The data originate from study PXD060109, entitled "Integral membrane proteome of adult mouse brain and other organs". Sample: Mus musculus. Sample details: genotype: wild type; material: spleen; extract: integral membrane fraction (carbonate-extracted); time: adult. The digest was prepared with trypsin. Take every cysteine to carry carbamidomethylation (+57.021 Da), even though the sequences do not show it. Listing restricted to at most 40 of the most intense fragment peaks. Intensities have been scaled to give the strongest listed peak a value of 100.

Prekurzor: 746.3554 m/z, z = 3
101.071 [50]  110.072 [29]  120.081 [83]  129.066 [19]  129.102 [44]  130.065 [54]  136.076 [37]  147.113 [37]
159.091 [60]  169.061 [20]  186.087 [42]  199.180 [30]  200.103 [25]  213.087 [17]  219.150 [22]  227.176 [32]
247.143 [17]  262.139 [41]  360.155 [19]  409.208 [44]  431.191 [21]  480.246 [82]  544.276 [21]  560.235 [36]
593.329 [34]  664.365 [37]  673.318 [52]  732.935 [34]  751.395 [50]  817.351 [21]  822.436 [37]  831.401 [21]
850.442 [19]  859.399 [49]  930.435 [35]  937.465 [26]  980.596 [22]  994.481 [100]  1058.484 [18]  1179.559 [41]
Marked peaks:
101.071  immonium Q
120.081  immonium F
129.102  y1-H2O
147.113  y1
159.091  immonium W
186.087  QG internal
200.103  AQ internal
213.087  PD internal
262.139  y2
360.155  PDF internal
409.208  y3
431.191  PDFA internal
480.246  y4
544.276  b5
560.235  PDFAE internal
593.329  y5
664.365  y6
673.318  b6
751.395  y7
822.436  y8
831.401  a7
859.399  b7
930.435  b8
937.465  y9
994.481  y10
1058.484  b9
1179.559  y12
ID: LPDFAEWAQGQGDASAIAFDK
How sure: 0.99
Runners-up: none found
PTMs: none | Chemical formula: C101H145N25O33 | Calculated monoisotopic mass: 2236.0437 Da | Explained intensity: 76% | Backbone bonds with an ion: 15 of 20 | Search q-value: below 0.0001 | From protein: H2-M alpha (H2-DMa, Q31621)